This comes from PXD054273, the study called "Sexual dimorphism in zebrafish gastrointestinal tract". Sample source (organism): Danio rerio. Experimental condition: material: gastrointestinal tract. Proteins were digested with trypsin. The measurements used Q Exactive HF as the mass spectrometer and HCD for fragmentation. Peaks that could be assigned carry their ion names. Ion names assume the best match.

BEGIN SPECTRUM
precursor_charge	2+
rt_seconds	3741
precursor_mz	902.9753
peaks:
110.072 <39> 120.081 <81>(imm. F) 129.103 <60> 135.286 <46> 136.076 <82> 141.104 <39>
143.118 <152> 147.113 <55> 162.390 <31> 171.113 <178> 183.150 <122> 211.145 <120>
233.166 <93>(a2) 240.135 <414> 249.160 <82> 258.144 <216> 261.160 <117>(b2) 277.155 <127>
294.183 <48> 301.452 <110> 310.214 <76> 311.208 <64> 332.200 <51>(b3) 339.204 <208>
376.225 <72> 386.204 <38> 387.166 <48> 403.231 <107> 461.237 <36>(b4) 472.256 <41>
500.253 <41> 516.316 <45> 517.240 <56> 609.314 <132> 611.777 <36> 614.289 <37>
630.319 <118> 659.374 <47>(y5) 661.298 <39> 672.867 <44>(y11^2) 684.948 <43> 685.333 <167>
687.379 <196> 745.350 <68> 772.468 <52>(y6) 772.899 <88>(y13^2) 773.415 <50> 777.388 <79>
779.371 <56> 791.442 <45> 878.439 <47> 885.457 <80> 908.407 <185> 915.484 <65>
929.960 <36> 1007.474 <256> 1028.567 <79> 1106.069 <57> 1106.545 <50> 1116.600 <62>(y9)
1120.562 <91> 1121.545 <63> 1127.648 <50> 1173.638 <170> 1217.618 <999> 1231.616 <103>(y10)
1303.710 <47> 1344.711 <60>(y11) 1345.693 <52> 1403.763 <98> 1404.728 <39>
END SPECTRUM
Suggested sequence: FLAELDTNEIKENLR
ID confidence: 90%
Other possibilities: none
Mods: none | Molecular formula: C79H129N21O27 | Mass error: -0.3 ppm | Cleavages seen: 7 of 14 | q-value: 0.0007 | Protein's organism: Danio rerio